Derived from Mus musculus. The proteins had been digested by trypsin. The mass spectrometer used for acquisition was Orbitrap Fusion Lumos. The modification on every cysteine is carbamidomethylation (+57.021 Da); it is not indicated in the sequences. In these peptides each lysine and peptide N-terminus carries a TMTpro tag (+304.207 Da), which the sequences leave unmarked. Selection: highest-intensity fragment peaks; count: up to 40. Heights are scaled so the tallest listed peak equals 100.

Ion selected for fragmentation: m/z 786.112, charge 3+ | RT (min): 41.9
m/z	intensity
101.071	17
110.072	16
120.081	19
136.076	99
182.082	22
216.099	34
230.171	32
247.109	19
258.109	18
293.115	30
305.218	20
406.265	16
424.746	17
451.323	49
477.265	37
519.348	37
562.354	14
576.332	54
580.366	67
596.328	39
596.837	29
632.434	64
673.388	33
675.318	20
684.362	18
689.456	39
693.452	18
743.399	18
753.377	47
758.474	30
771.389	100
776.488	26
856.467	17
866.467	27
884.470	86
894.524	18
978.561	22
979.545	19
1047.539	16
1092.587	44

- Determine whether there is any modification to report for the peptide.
  No modifications to list.

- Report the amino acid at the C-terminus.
  The residue is lysine (K).

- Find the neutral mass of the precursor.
  That works out to 2355.314 Da: (m/z − 1.00728) × 3.

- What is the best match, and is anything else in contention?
  TLLGSSDNVATVSNIEK - 99%

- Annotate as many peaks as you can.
  305.218 -> whole tag; 406.265 -> b1; 451.323 -> y1; 519.348 -> b2; 562.354 -> y2-H2O; 580.366 -> y2; 632.434 -> b3; 689.456 -> b4; 693.452 -> y3; 758.474 -> b5-H2O; 776.488 -> b5; 894.524 -> y5; 1092.587 -> b8